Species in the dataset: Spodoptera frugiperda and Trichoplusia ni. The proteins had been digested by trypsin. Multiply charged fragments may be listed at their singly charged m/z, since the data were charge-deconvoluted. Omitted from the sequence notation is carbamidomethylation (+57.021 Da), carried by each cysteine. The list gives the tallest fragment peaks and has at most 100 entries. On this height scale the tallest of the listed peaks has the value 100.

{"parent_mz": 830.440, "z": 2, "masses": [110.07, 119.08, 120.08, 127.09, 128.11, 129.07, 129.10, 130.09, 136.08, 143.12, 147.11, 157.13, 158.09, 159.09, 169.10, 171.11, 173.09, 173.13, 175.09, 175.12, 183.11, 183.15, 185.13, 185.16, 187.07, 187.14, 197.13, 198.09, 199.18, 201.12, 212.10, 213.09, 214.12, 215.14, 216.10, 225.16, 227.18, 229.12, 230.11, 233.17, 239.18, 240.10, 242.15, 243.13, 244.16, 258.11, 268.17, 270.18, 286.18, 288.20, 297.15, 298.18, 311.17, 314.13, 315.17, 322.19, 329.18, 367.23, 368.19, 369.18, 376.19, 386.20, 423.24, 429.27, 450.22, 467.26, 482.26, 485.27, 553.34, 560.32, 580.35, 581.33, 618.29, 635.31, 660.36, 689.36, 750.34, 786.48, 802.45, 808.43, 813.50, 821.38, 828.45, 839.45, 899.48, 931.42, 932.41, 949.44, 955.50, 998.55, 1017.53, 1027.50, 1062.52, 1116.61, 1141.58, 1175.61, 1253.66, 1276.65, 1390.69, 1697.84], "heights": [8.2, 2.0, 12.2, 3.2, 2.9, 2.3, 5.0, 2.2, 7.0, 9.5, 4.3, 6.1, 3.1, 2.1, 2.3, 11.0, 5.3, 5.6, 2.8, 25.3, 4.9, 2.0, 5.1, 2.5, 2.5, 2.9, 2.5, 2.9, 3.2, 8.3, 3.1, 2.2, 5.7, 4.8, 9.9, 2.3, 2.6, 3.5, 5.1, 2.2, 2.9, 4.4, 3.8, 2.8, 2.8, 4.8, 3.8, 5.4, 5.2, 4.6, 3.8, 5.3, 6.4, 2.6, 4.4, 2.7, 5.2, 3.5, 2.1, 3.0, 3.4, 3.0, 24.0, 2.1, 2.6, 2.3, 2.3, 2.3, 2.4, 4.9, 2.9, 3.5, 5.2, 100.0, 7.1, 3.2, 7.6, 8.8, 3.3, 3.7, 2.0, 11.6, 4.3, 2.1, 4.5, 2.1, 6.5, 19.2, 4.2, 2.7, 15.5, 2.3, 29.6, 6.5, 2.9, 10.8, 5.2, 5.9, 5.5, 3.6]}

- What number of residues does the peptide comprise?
  15 residues.

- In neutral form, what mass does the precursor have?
  1658.865 Da, found by subtracting 1.00728 from the m/z and multiplying the difference by 2.

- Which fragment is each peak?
  120.08 imm. F
143.12 a2
158.09 y1-NH3
171.11 b2
175.12 y1
187.07 int AD
187.14 int TL-CO
197.13 int TL-H2O
198.09 int NT-H2O
199.18 int LL-CO
213.09 int DP
214.12 int VN
215.14 int TL
216.10 int NT
227.18 int LL
242.15 int LQ
270.18 b3
297.15 int VNT-H2O
311.17 int NTL-H2O
315.17 int VNT
322.19 y2
329.18 int NTL
423.24 y3
467.26 b5-H2O
485.27 b5
580.35 b6-H2O
581.33 b6-NH3
618.29 y5-NH3
635.31 y5
750.34 y6
821.38 y7
931.42 y8-H2O
932.41 y8-NH3
949.44 y8
1062.52 y9
1175.61 y10
1276.65 y11
1390.69 y12

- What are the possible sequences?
  GLVNTLLQADPDTFR
ID confidence: near certain, 99%

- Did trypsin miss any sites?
  Missed cleavages: none.

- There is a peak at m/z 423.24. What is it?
  m/z 423.24, ion y3, the last 3 residues (TFR), charge 1+.

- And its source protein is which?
  Serine/threonine-protein kinase TOR (SFRICE_000979, A0A2H1WT31, Spodoptera frugiperda), residues 2097 to 2111 (shared; other genes: 2).